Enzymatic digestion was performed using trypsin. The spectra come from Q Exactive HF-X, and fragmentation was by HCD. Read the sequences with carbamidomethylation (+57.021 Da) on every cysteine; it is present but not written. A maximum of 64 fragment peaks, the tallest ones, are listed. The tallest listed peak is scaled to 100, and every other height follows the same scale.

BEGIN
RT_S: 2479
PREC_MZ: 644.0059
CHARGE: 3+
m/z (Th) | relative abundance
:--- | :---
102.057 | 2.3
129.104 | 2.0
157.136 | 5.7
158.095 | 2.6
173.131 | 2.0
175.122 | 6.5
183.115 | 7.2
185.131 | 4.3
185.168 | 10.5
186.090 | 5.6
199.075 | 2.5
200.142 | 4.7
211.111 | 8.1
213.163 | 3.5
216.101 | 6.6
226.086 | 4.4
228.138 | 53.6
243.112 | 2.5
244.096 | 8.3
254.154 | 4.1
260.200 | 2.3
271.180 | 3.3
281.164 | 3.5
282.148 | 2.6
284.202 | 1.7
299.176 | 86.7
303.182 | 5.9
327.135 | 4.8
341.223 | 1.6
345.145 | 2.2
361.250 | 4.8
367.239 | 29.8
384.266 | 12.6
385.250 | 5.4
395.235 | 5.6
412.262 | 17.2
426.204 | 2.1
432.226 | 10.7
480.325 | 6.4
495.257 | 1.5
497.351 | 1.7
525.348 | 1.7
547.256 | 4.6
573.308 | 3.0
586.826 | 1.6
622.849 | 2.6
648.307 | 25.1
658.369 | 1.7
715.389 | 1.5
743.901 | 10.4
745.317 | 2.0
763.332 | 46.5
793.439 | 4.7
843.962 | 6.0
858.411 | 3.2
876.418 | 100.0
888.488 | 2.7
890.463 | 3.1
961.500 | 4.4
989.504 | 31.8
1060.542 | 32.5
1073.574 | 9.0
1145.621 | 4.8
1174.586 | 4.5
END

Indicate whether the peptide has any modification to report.
No, none to report.

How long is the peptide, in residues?
18 residues in total.

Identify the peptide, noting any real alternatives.
NETVGNAVALANKPNFDR 99%

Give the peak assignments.
immonium E	102.057
y1-NH3	158.095
y1	175.122
a2	216.101
b2-H2O	226.086
b2	244.096
b3-H2O	327.135
b3	345.145
b4-H2O	426.204
y10²⁺	573.308
y11²⁺	622.849
y12²⁺	658.369
y13²⁺	715.389
y14²⁺	743.901
y15²⁺	793.439
y16²⁺	843.962
y7	890.463
y8	961.500
y10	1145.621
Likely co-fragmented peptide: LNAILDTDEGAR (2+, m/z 644.34): b2 228.138, b3 299.176, y3 303.182, b4 412.262, y4 432.226, b5 525.348, y5 547.256, y6 648.307, y7 763.332, y8 876.418, y9 989.504, y10 1060.542, y11 1174.586